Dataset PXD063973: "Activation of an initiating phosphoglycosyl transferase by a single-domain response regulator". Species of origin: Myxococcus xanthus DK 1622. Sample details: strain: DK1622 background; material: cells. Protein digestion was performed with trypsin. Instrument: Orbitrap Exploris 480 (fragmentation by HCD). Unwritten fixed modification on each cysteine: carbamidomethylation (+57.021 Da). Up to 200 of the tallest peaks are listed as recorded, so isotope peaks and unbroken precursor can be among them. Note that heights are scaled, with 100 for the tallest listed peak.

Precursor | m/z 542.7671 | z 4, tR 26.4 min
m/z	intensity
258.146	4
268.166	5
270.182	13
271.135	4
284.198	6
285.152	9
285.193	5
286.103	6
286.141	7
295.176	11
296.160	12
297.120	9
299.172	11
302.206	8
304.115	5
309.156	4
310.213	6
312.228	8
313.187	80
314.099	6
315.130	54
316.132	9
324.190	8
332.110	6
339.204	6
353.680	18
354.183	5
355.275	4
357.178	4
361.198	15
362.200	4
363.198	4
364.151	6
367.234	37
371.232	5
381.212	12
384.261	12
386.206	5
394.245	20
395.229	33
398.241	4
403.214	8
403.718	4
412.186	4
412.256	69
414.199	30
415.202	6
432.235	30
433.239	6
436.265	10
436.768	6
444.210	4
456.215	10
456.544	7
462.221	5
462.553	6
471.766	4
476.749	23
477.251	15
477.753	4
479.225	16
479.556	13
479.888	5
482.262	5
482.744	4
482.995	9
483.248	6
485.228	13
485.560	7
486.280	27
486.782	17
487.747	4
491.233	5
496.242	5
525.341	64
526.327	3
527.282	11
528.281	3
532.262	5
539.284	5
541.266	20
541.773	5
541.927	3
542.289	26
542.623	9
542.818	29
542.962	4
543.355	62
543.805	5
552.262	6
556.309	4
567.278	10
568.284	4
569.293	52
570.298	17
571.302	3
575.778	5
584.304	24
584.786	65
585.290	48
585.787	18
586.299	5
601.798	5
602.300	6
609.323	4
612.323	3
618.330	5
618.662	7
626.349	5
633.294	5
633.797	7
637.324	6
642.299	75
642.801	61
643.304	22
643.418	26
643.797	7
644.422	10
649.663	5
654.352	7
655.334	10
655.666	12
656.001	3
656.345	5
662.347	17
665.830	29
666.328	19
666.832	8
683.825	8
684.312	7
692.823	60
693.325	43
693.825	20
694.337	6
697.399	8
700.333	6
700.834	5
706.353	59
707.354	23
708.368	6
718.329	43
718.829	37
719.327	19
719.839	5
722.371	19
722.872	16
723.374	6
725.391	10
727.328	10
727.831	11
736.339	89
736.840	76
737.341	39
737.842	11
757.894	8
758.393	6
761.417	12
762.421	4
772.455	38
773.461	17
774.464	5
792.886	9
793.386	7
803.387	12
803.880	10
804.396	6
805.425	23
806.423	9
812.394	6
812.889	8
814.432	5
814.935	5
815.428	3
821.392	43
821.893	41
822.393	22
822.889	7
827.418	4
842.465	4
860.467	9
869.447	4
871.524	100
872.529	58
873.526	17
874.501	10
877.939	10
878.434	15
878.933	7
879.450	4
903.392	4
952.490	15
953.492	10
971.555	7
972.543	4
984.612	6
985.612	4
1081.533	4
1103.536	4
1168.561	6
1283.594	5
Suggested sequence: DAQVLGLSTDSEFVHHAWR
Confidence: very high, 99%
Runners-up: nothing close
Precursor error: -2.5 ppm | Share of listed intensity explained: 52% | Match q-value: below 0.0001 | Source protein: Alkyl hydroperoxide reductase C (ahpC, Q1DC07) | Residues: 69-87 | Precursor neutral mass: 2167.039 Da | Order not shown by the fragments: D1-Q3, W18-R19
Fragment matches: internal GLS 258.146 | internal VLG 270.182 | internal LGL 284.198 | y4^2 285.152 | internal STD-H2O 286.103 | b3-H2O 297.120 | internal AQV 299.172 | internal STD 304.115 | internal DSE-H2O 314.099 | b3 315.130 | b3 13C 316.132 | internal DSE 332.110 | y5^2 353.680 | y5^2 13C 354.183 | y2 361.198 | y2 13C 362.200 | internal SEF 364.151 | internal LGLS 371.232 | a4 386.206 | internal QVLG 398.241 | y6^2 403.214 | y6^2 13C 403.718 | internal AQVL 412.256 | b4 414.199 | b4 13C 415.202 | y3 432.235 | y3 13C 433.239 | y11^3 462.221 | y11^3 13C 462.553 | y7^2 476.749 | y7^2 13C 477.251 | y7^2 13C2 477.753 | y12^3 491.233 | b5 527.282 | b5 13C 528.281 | y8-H2O^2 532.262 | y4-NH3 552.262 | a6 556.309 | b6-NH3 567.278 | b6-NH3 13C 568.284 | y4 569.293 | y4 13C 570.298 | y4 13C2 571.302 | y9-H2O^2 575.778 | b6 584.304 | y9^2 584.786 | y9^2 13C 585.290 | y9^2 13C2 585.787 | y10-H2O^2 633.294 | y10-H2O^2 13C 633.797 | y10^2 642.299 | y10^2 13C 642.801 | y10^2 13C2 643.304 | y11-H2O^2 683.825 | y11-NH3^2 684.312 | y11^2 692.823 | y11^2 13C 693.325 | y11^2 13C2 693.825 | y5 706.353 | y5 13C 707.354 | y12-H2O^2 727.328 | y12-NH3^2 727.831 | y12^2 736.339 | y12^2 13C 736.840 | y12^2 13C2 737.341 | y12^2 13C3 737.842 | y13^2 792.886 | y13^2 13C 793.386 | y6 805.425 | y6 13C 806.423 | y14-H2O^2 812.394 | y14-H2O^2 13C 812.889 | y14^2 821.392 | y14^2 13C 821.893 | y14^2 13C2 822.393 | y14^2 13C3 822.889 | y15^2 877.939 | y15^2 13C 878.434 | y15^2 13C2 878.933 | y7 952.490 | y7 13C 953.492 | y8 1081.533 | y9 1168.561 | y10 1283.594
Further peaks fit a co-eluting peptide: VIVEGINLVK, charge 2, m/z 542.34; its peaks: b3 312.228 | y6 643.418 | y7 772.455 | y8 871.524 | y9 984.612